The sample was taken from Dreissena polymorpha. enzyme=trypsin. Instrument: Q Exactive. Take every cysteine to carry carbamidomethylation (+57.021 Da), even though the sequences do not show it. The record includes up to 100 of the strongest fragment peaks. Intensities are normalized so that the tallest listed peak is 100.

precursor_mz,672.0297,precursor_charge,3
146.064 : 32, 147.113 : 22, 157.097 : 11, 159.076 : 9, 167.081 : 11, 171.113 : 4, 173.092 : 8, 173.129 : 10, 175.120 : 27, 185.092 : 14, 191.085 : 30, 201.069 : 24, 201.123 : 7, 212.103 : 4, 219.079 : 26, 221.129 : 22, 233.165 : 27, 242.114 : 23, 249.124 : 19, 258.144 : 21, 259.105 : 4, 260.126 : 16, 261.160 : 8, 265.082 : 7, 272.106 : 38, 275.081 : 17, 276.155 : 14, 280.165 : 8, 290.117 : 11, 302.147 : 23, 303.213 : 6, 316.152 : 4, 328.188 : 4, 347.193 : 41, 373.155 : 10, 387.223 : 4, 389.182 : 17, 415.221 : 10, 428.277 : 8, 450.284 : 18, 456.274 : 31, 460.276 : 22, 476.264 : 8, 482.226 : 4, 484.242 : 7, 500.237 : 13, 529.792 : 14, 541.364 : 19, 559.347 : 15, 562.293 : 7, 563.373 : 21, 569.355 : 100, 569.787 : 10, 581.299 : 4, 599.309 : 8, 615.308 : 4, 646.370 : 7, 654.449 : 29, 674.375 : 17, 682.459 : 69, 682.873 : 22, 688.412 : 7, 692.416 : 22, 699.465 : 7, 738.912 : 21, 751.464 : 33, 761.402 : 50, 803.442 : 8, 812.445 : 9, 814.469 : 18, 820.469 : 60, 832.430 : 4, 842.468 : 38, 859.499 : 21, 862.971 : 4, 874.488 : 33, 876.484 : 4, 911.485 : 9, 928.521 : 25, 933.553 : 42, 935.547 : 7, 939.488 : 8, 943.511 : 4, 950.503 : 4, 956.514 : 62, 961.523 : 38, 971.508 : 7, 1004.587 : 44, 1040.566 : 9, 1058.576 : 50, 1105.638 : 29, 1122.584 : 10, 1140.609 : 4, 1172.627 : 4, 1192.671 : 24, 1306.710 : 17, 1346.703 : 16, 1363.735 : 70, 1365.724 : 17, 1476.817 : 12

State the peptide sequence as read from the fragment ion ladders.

Precursor record: m/z 672.0297 | charge 3+ | neutral mass 2013.067 Da.

y ladder (C-terminus first), start = water + proton (19.018):
y1 147.113: +128.095 = K
y2 276.155: +129.042 = E
y3 347.193: +71.038 = A
y4 460.276: +113.083 = L/I
y5 559.347: +99.071 = V
y6 674.375: +115.028 = D
y7 761.402: +87.027 = S
y8 874.488: +113.086 = L/I
y9 961.523: +87.035 = S
y10 1058.576: +97.053 = P
y11 1172.627: +114.051 = N
Final y -> MH+: 841.45 = a gap, not read here

b series read N-terminus first; origin at a proton (1.007):
b? 456.274: +455.267 = a gap, not read here
b? 569.355: +113.081 = L/I
b? 842.468: +273.113 = a gap that fits C(+57.02) + L/I, or S + W (order open)
b? 956.514: +114.046 = N
b? 1140.609: +184.095 = a gap that fits P + S (order open)

What the steps support is (455.267 Da)L(273.113 Da)NPSLSDVLAEK; they leave the rest open. I and L are not distinguished.

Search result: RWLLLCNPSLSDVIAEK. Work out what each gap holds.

Gap 455.267 -> RWL (455.264)
Gap 273.113 -> LC[+57.0215] (273.115)
The whole peptide comes to 2013.072 Da, against 2013.067 measured.

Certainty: 99%
Matched peaks:
- y1, 147.113
- y2-H2O, 258.144
- y2, 276.155
- internal LSD, 316.152
- internal DVI, 328.188
- y3, 347.193
- internal LSDV, 415.221
- a3, 428.277
- b3, 456.274
- y4, 460.276
- internal PSLSD, 500.237
- y10++, 529.792
- a4, 541.364
- y5, 559.347
- b9-NH3++, 562.293
- b4, 569.355
- internal PSLSDV, 599.309
- y6, 674.375
- y7, 761.402
- b6, 842.468
- y8, 874.488
- a7, 928.521
- b7-NH3, 939.488
- y9-H2O, 943.511
- b7, 956.514
- y9, 961.523
- y10-H2O, 1040.566
- y10, 1058.576
- b9-H2O, 1122.584
- b9, 1140.609
- y11, 1172.627
Likely interfering peptide: MSATFIGNSTAIQELFKR/3 at m/z 672.02, with y1 175.120, b2 219.079, b3 290.117, y2 303.213, y3 450.284, y6 820.469, y7 933.553, y8 1004.587, y9 1105.638, y10 1192.671, y11 1306.710, y12 1363.735, y13 1476.817